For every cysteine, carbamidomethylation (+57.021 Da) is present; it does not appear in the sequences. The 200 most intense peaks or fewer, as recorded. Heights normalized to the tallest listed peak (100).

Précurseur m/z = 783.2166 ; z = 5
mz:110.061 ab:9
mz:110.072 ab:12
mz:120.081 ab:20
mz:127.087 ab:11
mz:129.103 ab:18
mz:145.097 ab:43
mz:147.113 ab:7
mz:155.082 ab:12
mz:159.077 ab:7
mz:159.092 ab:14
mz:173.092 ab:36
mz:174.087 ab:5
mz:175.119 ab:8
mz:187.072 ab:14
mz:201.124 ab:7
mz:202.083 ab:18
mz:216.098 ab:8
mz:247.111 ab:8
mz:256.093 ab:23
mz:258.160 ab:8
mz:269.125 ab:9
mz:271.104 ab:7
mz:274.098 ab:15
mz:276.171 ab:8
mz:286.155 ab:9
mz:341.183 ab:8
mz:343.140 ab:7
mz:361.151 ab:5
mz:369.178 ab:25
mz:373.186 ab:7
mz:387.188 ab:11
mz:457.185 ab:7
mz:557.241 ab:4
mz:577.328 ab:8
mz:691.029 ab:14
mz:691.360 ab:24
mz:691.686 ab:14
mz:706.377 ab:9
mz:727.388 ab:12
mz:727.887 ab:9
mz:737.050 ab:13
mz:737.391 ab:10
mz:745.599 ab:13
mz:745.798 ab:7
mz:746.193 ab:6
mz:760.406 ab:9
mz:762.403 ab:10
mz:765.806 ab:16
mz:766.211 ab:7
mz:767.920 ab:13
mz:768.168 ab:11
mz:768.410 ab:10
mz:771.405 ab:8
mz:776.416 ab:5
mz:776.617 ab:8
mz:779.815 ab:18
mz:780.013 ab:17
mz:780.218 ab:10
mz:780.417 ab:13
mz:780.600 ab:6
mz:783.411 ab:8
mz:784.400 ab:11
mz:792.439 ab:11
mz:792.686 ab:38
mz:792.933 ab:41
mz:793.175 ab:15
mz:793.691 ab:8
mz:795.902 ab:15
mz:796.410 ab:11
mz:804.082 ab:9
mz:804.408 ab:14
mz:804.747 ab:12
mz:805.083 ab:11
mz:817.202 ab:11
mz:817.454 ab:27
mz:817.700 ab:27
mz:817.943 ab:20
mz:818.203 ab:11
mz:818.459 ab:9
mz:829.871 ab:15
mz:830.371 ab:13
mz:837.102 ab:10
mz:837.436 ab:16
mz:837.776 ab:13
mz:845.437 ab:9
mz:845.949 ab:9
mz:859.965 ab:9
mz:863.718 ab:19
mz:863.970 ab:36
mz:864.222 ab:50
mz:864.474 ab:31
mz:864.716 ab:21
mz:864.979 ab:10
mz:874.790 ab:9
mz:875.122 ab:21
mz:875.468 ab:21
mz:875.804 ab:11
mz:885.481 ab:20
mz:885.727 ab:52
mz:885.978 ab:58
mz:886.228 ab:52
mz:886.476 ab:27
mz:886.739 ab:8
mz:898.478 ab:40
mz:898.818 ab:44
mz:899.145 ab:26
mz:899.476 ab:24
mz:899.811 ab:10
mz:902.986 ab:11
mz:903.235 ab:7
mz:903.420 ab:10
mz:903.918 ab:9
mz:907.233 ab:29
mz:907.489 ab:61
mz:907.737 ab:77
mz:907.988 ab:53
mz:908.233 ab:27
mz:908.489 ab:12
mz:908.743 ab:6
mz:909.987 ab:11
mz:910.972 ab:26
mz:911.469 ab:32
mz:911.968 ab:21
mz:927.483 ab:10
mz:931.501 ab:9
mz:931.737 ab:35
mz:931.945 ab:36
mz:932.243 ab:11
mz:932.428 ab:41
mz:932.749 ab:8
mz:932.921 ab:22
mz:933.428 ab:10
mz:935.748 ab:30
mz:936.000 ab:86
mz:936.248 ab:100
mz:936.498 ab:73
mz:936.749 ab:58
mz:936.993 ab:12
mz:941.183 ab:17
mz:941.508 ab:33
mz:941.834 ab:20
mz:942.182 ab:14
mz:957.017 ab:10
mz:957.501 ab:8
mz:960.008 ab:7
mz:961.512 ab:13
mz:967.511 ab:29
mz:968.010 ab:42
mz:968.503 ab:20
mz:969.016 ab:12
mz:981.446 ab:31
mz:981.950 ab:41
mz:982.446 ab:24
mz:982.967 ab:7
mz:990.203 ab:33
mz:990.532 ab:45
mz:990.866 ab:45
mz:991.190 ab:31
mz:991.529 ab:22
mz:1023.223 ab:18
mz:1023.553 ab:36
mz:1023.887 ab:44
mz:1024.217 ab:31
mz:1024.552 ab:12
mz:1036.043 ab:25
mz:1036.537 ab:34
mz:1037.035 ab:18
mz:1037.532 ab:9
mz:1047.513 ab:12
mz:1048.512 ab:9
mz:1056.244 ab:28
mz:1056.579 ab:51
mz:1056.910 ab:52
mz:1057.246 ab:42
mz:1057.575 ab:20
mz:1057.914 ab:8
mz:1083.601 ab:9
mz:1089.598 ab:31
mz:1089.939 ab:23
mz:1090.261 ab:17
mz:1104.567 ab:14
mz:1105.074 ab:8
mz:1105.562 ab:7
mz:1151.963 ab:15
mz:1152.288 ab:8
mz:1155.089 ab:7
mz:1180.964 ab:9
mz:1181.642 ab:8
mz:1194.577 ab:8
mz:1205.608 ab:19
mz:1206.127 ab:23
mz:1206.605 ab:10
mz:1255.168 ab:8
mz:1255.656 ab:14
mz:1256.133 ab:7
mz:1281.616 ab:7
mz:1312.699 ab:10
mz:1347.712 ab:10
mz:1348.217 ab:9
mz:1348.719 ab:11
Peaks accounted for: 175.119 y1, 577.328 y9++, 727.388 y12++, 795.902 y13++, 845.437 y14++, 910.972 y15++, 967.511 y16++, 1036.043 y17++, 691.029 y17+++, 1104.567 y18++, 1155.089 y19++, 1205.608 y20++, 804.082 y20+++, 1255.168 y21++, 837.102 y21+++, 874.790 y22+++, 898.478 y23+++, 941.183 y24+++, 990.203 y25+++, 1023.223 y26+++, 1056.244 y27+++, 173.092 b2, 155.082 b2-H2O, 269.125 b3-H2O, 145.097 a2, 779.815 precursor-NH3^5, 343.140 int. SSW-H2O, 361.151 int. SSW, 373.186 int. SWV, 110.072 Imm-H, 120.081 Imm-F, 159.092 Imm-W, 691.360 y17+++ isotope, 727.887 y12++ isotope, 780.013 precursor-NH3^5 isotope, 780.218 precursor-NH3^5 2nd isotope, 780.417 precursor-NH3^5 3rd isotope, 796.410 y13++ isotope, 837.436 y21+++ isotope, 837.776 y21+++ 2nd isotope, 875.122 y22+++ isotope, 898.818 y23+++ isotope, 899.145 y23+++ 2nd isotope, 899.476 y23+++ 3rd isotope, 911.469 y15++ isotope, 911.968 y15++ 2nd isotope, 968.010 y16++ isotope, 990.532 y25+++ isotope, 990.866 y25+++ 2nd isotope, 1023.553 y26+++ isotope, 1023.887 y26+++ 2nd isotope, 1024.217 y26+++ 3rd isotope, 1036.537 y17++ isotope, 1037.035 y17++ 2nd isotope, 1037.532 y17++ 3rd isotope, 1056.579 y27+++ isotope, 1056.910 y27+++ 2nd isotope, 1057.246 y27+++ 3rd isotope, 1105.074 y18++ isotope
Putative peptide: ATNSSWVVVFKALVTTHHLMVHGNERFIQYLASR, probability 90%
Modifications: none | Monoisotopic mass: 3911.0417 Da | Mass error: +1.3 ppm | Matched intensity: 33% | Organism: Homo sapiens | Observed mass: 3911.047 Da | Residues whose order the peaks leave open: A1-T2, N3-V7, G23-E25, R26-S33

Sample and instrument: Sample source (organism): Homo sapiens. Cleavage enzyme: trypsin. Fragmentation type: HCD.